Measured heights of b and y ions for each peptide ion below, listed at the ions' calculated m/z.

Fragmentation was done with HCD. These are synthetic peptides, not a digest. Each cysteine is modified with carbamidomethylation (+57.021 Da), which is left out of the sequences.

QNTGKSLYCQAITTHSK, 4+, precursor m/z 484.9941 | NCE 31
'147.113': 60 y1, '234.145': 110 y2, '243.109': 60 b2, '287.153': 70 y5^2, '343.695': 50 y6^2,
'344.156': 10 b3, '371.204': 240 y3, '379.214': 30 y7^2, '401.178': 10 b4, '446.730': 50 b8^2,
'472.251': 230 y4, '523.258': 90 y9^2, '526.745': 160 b9^2, '529.273': 30 b5, '573.299': 999 y5,
'590.774': 50 b10^2, '604.790': 40 y10^2, '686.383': 400 y6, '757.420': 260 y7, '797.406': 10 y14^2,
'885.479': 50 y8, '1045.510': 10 y9

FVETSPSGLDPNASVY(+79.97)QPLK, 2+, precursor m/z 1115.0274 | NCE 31
'147.113': 50 y1, '247.144': 220 b2, '260.197': 20 y2, '357.250': 230 y3, '376.187': 120 b3,
'477.234': 20 b4, '485.308': 20 y4, '564.266': 50 b5, '598.789': 20 y10^2, '728.338': 200 y5,
'827.406': 70 y6, '833.398': 330 y15^2, '876.914': 70 y16^2, '914.438': 170 y7, '918.457': 20 b9,
'985.475': 110 y8, '1033.484': 50 b10, '1099.518': 50 y9, '1196.571': 999 y10, '1311.598': 250 y11,
'1424.682': 50 y12, '1481.704': 60 y13, '1568.736': 50 y14, '1665.788': 200 y15

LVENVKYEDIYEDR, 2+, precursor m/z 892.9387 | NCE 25
'175.119': 300 y1, '213.160': 190 b2, '290.146': 270 y2, '342.202': 80 b3, '419.188': 50 y3,
'456.245': 390 b4, '555.314': 589 b5, '582.252': 190 y4, '683.409': 60 b6, '695.336': 509 y5,
'722.341': 360 y11^2, '786.862': 839 y12^2, '810.363': 180 y6, '836.397': 190 y13^2, '846.472': 210 b7,
'939.405': 330 y7, '1090.542': 290 b9, '1102.469': 999 y8, '1203.626': 60 b10, '1230.564': 869 y9,
'1329.632': 80 y10